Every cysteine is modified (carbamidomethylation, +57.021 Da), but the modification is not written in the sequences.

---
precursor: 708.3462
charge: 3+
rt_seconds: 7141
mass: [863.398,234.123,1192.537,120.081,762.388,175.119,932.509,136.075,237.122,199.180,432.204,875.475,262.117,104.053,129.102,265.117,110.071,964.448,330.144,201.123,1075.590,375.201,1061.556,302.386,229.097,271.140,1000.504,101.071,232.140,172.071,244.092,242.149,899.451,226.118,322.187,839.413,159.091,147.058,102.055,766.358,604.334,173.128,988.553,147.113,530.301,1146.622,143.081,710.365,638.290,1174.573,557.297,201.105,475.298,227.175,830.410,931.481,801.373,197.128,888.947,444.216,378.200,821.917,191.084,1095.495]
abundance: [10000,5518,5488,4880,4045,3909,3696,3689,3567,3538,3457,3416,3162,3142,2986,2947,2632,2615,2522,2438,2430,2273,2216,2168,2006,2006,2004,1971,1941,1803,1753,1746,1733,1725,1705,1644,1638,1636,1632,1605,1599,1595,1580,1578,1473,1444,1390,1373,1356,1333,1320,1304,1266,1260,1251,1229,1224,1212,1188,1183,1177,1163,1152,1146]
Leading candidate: NFISLDQLPMTPQYNEGR
Confidence: high, 99%
Modifications: none
Elemental formula: C93H143N25O30S
Precursor error: +0.7 ppm
Share of listed intensity explained: 52%
Bonds covered: 10 of 17
Peaks accounted for: 101.071 = Imm-Q, 102.055 = Imm-E, 104.053 = Imm-M, 120.081 = Imm-F, 136.075 = Imm-Y, 173.128 = int(IS-CO), 175.119 = y1, 201.105 = int(PM-CO), 201.123 = int(IS), 226.118 = int(PQ), 229.097 = int(PM), 232.140 = y2, 234.123 = a2, 242.149 = int(QL), 244.092 = int(DQ), 262.117 = b2, 330.144 = int(PMT), 375.201 = b3, 432.204 = y7^2, 444.216 = b4-H2O, 638.290 = y5, 766.358 = y6, 801.373 = b7-NH3, 863.398 = y7, 931.481 = b8, 964.448 = y8, 1095.495 = y9, 1192.537 = y10

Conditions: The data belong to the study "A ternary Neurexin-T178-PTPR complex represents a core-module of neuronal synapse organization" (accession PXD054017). Organisms in this study: Mus musculus and Rattus norvegicus. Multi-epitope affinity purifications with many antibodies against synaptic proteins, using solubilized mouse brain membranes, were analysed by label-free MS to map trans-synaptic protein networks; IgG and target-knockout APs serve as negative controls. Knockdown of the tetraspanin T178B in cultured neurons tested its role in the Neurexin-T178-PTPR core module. The sample: material: brain membrane fraction; treatment: none (input membranes); method: Q Exactive HF-X, HCD top25. Proteins were proteolysed with trypsin. The fragmentation method was HCD.